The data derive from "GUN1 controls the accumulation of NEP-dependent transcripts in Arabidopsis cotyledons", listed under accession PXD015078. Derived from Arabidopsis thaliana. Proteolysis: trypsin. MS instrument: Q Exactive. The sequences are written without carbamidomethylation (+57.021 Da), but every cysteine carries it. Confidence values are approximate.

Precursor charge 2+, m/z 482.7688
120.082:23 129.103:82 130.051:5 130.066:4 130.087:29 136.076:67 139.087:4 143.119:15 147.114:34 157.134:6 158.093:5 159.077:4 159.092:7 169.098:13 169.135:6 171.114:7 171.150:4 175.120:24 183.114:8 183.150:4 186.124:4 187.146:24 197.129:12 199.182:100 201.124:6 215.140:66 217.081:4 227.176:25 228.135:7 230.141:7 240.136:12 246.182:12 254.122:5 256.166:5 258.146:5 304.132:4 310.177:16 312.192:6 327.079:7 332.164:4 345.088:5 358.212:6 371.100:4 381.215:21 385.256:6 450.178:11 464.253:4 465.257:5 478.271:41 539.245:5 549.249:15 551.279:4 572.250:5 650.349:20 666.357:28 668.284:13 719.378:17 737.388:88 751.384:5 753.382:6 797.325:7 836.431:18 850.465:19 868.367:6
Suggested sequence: KWTAPAYK
Conf.: 0.99
Other candidates: -
Mods: none | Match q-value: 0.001 | Measured neutral mass: 963.523 Da
Explained peaks:
- 129.103: y1-H2O
- 130.087: y1-NH3
- 136.076: immonium Y
- 147.114: y1
- 159.092: immonium W
- 240.136: internal APA
- 310.177: y2
- 332.164: internal PAY
- 381.215: y3
- 478.271: y4
- 650.349: y6
- 836.431: y7